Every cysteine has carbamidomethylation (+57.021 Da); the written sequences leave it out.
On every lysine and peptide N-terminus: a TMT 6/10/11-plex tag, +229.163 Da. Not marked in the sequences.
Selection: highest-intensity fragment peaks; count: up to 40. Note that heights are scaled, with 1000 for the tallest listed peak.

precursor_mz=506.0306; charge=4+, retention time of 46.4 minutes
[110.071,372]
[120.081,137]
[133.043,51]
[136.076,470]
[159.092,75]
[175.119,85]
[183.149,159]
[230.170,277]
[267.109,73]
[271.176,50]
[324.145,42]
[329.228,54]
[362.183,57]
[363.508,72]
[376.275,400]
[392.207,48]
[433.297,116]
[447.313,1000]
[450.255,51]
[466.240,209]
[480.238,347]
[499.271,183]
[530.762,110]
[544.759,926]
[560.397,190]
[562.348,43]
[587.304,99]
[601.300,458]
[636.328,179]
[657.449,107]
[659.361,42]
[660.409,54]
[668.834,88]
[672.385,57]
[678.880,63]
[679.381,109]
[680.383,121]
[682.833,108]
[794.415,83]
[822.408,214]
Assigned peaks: {"y1+ +K": 376.275, "y2+ +A": 447.313, "y3+ +I": 560.397, "y4+ +P": 657.449, "y4++": 329.228, "b3+ +GPD": 499.271, "b4+ +H": 636.328, "b5+ +W": 822.408, "b6++ +H": 480.238, "b7++ +E": 544.759, "b7+++": 363.508, "b8++ +L": 601.300, "b9++ +Y": 682.833, "a5+": 794.415, "HE internal": 267.109, "HW internal": 324.145, "imm(H)": 110.071, "imm(Y)": 136.076, "imm(W)": 159.092, "cleaved tag": 230.170}
Best match: GPDHWHELYPIAK
Match probability: 99%
Other possibilities: none
Chemical formula: C90[13C]8H143N21[15N]2O23
Monoisotopic mass: 2020.0936 Da
Matched intensity: 76%
Bond coverage: 10 of 12
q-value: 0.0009
Source protein: Carbonic anhydrase 3 (Ca3, P16015)
Position in protein: 12-24
Observed mass: 2020.093 Da
Termini: one end was not made by the enzyme

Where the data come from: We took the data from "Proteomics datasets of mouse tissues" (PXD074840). The material is from Mus musculus. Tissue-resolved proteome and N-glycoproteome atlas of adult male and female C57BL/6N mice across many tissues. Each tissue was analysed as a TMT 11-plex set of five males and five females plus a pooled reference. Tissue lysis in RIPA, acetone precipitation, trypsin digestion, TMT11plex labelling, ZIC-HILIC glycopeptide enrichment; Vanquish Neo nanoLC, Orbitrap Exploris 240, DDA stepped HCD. Recorded for this sample: strain: C57BL/6N; sex: male and female mixed in TMT set. Digestion protease: trypsin. Acquired on Orbitrap Exploris 240 with HCD.